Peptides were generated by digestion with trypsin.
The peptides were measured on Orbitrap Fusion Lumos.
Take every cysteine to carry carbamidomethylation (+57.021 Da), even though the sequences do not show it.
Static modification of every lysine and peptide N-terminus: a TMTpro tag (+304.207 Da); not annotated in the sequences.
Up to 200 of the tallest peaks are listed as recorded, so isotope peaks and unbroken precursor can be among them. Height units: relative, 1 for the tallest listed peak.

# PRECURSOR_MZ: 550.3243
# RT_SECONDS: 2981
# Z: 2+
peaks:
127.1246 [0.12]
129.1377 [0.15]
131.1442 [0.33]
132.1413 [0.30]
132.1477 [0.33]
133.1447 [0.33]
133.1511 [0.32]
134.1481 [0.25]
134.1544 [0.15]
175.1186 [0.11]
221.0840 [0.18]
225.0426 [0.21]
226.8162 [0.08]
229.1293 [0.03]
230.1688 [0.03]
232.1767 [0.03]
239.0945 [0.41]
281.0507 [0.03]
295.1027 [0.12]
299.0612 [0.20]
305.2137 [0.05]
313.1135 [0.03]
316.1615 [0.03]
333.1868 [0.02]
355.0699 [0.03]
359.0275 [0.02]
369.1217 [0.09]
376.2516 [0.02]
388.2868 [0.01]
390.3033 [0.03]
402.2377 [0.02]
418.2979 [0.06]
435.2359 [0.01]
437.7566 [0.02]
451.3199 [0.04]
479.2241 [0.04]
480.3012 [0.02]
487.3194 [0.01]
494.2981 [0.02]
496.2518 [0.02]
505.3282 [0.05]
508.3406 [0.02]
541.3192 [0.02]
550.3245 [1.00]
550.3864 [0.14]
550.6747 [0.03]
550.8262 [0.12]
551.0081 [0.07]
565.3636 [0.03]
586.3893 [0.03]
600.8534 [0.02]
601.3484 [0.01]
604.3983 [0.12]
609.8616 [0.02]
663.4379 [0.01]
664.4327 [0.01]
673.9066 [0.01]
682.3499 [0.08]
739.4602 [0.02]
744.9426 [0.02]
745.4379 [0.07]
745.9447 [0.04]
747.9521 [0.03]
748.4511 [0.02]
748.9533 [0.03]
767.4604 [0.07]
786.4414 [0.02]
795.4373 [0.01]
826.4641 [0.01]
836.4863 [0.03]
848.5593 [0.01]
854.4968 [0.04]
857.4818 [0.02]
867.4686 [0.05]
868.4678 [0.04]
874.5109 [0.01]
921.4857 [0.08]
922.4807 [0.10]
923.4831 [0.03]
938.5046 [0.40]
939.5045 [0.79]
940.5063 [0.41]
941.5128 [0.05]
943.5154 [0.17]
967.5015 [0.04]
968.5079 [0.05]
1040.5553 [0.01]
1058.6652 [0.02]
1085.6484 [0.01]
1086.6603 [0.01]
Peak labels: 127.1246 is tag reporter, 129.1377 is tag reporter, 131.1442 is tag reporter, 132.1413 is tag reporter, 132.1477 is tag reporter, 133.1447 is tag reporter, 133.1511 is tag reporter, 134.1481 is tag reporter, 134.1544 is tag reporter, 175.1186 is y1, 229.1293 is y2-NH3, 305.2137 is cleaved tag, 316.1615 is y3-NH3, 333.1868 is y3, 390.3033 is a1, 418.2979 is b1, 479.2241 is y4-NH3, 487.3194 is b2-H2O, 496.2518 is y4, 505.3282 is b2, 541.3192 is p-H2O^2, 550.3245 is p^2, 550.8262 is p^2 iso1, 586.3893 is b3-H2O, 604.3983 is b3, 682.3499 is y6, 767.4604 is b4, 836.4863 is b5-H2O, 854.4968 is b5
Leading candidate: ISVYSAR - 99%
PTMs: only the fixed ones; Formula: C43[13C]7H83N11[15N]2O14; Theoretical neutral mass: 1098.6358 Da; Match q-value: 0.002; Residues the ladder does not order: none